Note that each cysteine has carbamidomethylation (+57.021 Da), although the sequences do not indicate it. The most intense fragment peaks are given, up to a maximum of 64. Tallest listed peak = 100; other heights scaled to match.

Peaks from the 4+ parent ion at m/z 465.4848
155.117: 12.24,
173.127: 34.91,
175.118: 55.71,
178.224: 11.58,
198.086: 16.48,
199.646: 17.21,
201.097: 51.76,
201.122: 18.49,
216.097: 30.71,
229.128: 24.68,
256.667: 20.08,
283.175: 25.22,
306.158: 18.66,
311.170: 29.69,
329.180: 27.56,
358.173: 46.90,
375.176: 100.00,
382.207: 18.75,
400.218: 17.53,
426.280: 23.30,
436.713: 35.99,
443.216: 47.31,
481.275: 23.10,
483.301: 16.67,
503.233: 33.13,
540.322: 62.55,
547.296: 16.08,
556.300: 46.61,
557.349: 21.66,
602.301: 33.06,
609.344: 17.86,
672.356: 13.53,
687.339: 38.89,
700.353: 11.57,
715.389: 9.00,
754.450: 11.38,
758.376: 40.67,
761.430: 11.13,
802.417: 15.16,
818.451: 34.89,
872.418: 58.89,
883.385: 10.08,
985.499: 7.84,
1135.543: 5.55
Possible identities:
#1 GRVIGGCSSINAMIHMR	0.99
PTMs: only the fixed ones; Calculated mass: 1857.9124 Da; Share of listed intensity explained: 43%; Protein: Glucose-methanol-choline oxidoreductase:FAD dependentoxidoreductase:GMC oxidoreductase (MSMEI_3295, I7FM11); Position in protein: 81-97; Taxon: Mycolicibacterium smegmatis; Residues the ladder does not order: G1-I4
Labelled peaks:
173.127,int SI-CO
175.118,y1
201.122,int SI
306.158,y2
426.280,b4
436.713,y7 2+
443.216,y3
483.301,b5
540.322,b6
556.300,y4
672.356,a7
687.339,y5
700.353,b7
758.376,y6
872.418,y7
985.499,y8

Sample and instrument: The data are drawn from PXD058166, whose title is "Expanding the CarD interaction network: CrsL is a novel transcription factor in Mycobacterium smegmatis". The sample material stems from Mycolicibacterium smegmatis. Sample details: material: cells; genotype: ApeB-FLAG; treatment: anhydrotetracycline induction; dose: 10 ng/mL anhydrotetracycline; time: stationary phase (24 h); medium: Middlebrook 7H9 with 0.2% glycerol and 0.05% Tween 80; extract: anti-FLAG immunoprecipitation eluate. Protease for the digest: trypsin. Fragmentation: HCD; instrument: Orbitrap Fusion Lumos.